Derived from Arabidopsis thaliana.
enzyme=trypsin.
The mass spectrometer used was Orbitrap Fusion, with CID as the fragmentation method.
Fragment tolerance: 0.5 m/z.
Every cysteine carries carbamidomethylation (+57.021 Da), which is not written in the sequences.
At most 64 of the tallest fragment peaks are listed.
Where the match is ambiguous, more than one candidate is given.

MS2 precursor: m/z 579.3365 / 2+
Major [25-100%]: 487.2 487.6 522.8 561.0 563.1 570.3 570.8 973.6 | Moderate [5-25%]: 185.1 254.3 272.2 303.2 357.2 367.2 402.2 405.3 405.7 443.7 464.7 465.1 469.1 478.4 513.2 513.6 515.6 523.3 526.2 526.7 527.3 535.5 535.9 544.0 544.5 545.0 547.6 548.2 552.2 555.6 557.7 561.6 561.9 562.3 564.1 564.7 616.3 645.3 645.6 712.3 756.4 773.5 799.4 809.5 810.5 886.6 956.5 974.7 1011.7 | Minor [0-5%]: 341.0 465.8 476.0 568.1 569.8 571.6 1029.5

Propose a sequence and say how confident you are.
IASLQNEVRK
Estimated confidence: firm

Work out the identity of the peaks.
303.2 is y2, 402.2 is y3, 645.3 is y5, 773.5 is y6, 886.6 is y7, 973.6 is y8, 487.2 is y8 2+, 522.8 is y9 2+, 185.1 is b2, 272.2 is b3, 1011.7 is b9, 956.5 is y8-NH3, 254.3 is b3-H2O, 367.2 is b4-H2O, 357.2 is a4, 570.3 is prec-H2O 2+, 974.7 is y8 13C